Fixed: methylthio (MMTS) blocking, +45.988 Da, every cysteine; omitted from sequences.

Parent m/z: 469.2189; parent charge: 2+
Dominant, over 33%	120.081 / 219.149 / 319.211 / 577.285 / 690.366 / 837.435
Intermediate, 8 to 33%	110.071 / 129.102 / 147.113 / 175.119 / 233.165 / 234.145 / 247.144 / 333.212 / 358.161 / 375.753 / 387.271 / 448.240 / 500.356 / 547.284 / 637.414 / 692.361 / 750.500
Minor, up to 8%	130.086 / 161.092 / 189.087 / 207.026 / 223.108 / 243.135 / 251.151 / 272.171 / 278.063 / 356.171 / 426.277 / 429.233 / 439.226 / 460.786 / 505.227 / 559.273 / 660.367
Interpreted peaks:
175.119	y1
207.026	b2
278.063	b3
547.284	y5
660.367	y6
Proposed sequence: CGALSIGDR (prob. 90%)
Calculated mass: 936.4157 Da | Precursor mass error: +8.0 ppm | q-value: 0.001 | From protein: Amyloid-beta A4 precursor protein-binding family A member 3 (Apba3, O70248) | Residues the ladder does not order: C1-G2, S5-D8
Likely also present: STLHLVLR [z=2] - b2 189.087, y3 387.271, y4 500.356, y5 637.414, y6 750.500

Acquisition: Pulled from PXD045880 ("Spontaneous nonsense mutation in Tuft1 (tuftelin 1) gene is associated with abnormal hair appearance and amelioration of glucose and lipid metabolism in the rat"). Species of origin: Rattus norvegicus. Sample details: strain: BXH6 recombinant inbred; material: liver; genotype: wild type. Proteins were cut into peptides with trypsin. Instrument: Orbitrap Exploris 480, HCD.